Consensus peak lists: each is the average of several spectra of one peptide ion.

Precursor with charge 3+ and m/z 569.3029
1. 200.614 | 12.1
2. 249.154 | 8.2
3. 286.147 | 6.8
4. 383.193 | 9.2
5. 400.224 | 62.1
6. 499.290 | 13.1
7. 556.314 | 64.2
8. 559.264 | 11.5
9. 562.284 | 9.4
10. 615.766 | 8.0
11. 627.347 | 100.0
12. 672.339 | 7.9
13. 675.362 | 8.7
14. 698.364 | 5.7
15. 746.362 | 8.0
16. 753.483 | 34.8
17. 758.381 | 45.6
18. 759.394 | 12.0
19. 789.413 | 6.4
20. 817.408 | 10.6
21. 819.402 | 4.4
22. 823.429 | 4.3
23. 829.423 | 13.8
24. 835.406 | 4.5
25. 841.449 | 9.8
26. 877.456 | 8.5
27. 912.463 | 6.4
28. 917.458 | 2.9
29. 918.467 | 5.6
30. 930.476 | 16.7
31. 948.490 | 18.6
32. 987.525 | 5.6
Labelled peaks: y4^2+ = 200.61, a2 = 249.15, y3-17 = 286.15, y4-17 = 383.19, y4 = 400.22, y5 = 499.29, y6 = 556.31, b5 = 562.28, y7 = 627.35, b6 = 675.36, y8 = 758.38, y8 M+1 = 759.39, y9 = 829.42, b8 = 877.46, y10-18 = 912.46, y10 = 930.48, b9 = 948.49
What it could be: {"YLGLDLTTAMAGVPAGR": "near certain"}

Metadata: The biological material was derived from Zea mays. Method used for fragmentation: CID.